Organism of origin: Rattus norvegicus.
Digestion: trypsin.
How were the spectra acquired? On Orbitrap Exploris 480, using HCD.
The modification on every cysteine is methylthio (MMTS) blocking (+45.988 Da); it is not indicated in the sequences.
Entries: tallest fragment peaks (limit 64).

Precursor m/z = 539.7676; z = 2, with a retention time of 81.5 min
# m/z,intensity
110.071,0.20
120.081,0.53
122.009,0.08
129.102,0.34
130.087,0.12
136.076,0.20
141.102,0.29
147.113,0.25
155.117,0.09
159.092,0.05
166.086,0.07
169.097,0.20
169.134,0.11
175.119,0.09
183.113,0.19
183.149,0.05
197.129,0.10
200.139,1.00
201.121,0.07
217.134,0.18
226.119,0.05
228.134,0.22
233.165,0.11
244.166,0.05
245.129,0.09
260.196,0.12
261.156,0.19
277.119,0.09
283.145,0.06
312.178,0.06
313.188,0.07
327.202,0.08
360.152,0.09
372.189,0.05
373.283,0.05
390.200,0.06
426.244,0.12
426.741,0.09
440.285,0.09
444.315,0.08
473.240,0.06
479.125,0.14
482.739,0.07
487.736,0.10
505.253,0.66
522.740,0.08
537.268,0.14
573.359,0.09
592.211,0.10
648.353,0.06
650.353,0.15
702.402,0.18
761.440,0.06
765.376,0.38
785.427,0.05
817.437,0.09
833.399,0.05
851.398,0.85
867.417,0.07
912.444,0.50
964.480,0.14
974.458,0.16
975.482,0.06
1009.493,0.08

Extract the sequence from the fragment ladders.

Precursor at m/z 539.7676 and 2+, hence neutral mass 1077.521 Da.

y fragments, read from the C-terminus, starting with one water and one proton (19.018):
y1 147.113: +128.095 = K
y2 260.196: +113.083 = L/I
y3 373.283: +113.087 = L/I
y4 444.315: +71.032 = A
y5 573.359: +129.044 = E
y6 702.402: +129.043 = E
y7 851.398: +148.996 = C(+45.99)
y8 964.480: +113.082 = L/I
MH+ exceeds the last y ion by 114.05, corresponding to N

NLCEEALLK is the matched peptide, and its calculated mass is 1077.520 Da. Caveat: nothing in these steps tells L from I.

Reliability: 0.99
Annotation:
129.10 → y1-H2O
130.09 → y1-NH3
147.11 → y1
200.14 → a2
228.13 → b2
260.20 → y2
373.28 → y3
444.32 → y4
479.13 → int. CEEA
482.74 → y8++
573.36 → y5
702.40 → y6
851.40 → y7
964.48 → y8